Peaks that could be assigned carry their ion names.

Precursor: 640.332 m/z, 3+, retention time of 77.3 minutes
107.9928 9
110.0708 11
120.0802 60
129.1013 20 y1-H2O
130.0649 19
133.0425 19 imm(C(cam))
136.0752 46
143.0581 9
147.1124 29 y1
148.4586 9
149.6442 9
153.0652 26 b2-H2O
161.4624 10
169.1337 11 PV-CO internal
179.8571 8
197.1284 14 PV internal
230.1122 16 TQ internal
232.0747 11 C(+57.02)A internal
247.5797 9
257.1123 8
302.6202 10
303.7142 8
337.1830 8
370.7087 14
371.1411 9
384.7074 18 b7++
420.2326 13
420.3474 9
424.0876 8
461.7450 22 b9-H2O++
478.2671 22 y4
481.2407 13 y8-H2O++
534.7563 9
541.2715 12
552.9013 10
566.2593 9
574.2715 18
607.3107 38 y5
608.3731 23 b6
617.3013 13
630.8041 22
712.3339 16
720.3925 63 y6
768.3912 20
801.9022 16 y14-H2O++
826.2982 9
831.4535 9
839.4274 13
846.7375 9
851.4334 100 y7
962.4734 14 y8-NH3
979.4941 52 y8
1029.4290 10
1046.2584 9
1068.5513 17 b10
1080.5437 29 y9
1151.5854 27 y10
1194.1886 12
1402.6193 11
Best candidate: (+42.01)-AGKPVIC(+57.02)ATQMLESMIK
Estimated confidence: 99%
Next best: none close
Mods: acetylation on the N-terminus and carbamidomethylation on C7
Matched intensity: 55%
Bonds covered: 9 of 16
Protein match: Pyruvate kinase PKM (PKM, P14618)
Location: 320-336
Order taken from the database: A1-I6, S14-I16

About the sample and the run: Origin (species): Homo sapiens. Digestion of the proteins employed trypsin. The data were collected using HCD fragmentation.